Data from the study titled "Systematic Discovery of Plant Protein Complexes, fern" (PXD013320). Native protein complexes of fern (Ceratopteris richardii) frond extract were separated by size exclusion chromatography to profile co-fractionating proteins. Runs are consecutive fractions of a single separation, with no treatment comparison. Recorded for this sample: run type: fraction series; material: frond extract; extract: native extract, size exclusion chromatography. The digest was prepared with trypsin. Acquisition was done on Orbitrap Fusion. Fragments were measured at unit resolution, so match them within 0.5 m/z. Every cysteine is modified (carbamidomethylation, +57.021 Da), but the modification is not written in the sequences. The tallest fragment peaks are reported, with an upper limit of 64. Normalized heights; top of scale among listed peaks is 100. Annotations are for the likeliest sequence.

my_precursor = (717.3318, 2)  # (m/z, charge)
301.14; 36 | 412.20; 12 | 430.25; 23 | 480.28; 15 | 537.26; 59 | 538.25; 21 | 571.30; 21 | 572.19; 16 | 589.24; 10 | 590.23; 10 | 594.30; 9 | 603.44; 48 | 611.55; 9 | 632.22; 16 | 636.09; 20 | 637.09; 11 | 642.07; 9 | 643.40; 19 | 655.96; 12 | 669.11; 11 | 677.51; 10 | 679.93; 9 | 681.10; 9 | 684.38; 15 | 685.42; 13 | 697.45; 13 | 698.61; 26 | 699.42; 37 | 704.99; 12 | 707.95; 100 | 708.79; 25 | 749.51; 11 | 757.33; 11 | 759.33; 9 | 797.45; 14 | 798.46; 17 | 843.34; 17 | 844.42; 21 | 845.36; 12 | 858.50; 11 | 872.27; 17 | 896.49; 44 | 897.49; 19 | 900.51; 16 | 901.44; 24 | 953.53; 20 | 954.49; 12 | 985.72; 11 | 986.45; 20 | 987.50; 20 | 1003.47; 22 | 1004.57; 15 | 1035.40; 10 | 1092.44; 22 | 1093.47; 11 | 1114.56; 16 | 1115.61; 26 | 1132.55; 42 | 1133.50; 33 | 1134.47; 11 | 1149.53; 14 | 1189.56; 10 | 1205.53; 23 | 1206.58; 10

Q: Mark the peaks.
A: 571.30 (y4), 757.33 (y6), 872.27 (y7), 1035.40 (y8), 1092.44 (y9), 1205.53 (y10), 603.44 (y10^2+), 707.95 (precursor-H2O^2+), 1093.47 (y9 13C), 1206.58 (y10 13C)

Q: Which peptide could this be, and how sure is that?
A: VELGYDDAFNYK (very strong)

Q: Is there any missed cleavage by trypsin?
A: Count: 0.

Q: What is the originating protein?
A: Uncharacterized protein (KP509_11G030700, A0A8T2TT53), residues 199 to 210.

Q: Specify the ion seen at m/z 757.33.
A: At m/z 757.33: y6, corresponding to the last 6 residues (DAFNYK), charge 1+.